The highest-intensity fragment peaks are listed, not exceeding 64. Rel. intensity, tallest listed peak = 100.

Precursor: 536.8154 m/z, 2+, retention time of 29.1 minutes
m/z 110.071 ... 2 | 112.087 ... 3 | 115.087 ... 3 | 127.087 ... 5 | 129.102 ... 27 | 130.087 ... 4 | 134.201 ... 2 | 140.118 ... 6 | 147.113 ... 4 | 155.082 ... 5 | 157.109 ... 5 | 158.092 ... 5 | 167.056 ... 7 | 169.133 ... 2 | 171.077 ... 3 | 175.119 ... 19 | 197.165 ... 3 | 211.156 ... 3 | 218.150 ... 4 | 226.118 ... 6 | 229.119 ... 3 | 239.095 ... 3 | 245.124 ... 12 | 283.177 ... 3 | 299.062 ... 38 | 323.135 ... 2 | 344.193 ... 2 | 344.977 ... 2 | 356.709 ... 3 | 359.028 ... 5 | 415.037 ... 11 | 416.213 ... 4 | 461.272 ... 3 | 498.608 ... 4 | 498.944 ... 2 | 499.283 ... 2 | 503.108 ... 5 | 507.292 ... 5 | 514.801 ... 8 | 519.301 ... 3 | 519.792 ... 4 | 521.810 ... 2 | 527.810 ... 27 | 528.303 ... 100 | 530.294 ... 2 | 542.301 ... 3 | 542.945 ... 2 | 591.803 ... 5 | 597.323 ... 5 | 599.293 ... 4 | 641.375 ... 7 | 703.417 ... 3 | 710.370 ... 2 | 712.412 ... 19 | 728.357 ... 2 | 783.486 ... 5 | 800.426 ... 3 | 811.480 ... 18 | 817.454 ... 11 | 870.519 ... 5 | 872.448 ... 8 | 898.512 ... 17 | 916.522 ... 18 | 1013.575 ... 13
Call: RVNGTLAVSR
ID confidence: high, 99%
Modified residues: none | Molecular formula: C44H81N17O14 | Intensity explained: 54% | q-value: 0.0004 | Species: Homo sapiens | Precursor neutral mass: 1071.616 Da
Peak annotations:
175.119: y(1)
703.417: y(7)
817.454: y(8)
916.522: y(9)
641.375: b(6)
712.412: b(7)
356.709: b(7)++
811.480: b(8)
898.512: b(9)
157.109: y(1)-H2O
158.092: y(1)-NH3
245.124: y(2)-NH3
344.193: y(3)-NH3
800.426: y(8)-NH3
783.486: a(8)
870.519: a(9)
527.810: precursor-H2O++
528.303: precursor-NH3++
112.087: immonium R-NH3

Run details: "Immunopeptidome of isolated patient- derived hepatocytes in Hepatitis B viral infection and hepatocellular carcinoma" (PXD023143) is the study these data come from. Taxon: Homo sapiens. Conditions of this sample: extract: HLA-I bound peptides (immunoprecipitation). There was no protease digestion in this experiment. Instrument = Orbitrap Fusion Lumos; fragmentation = HCD.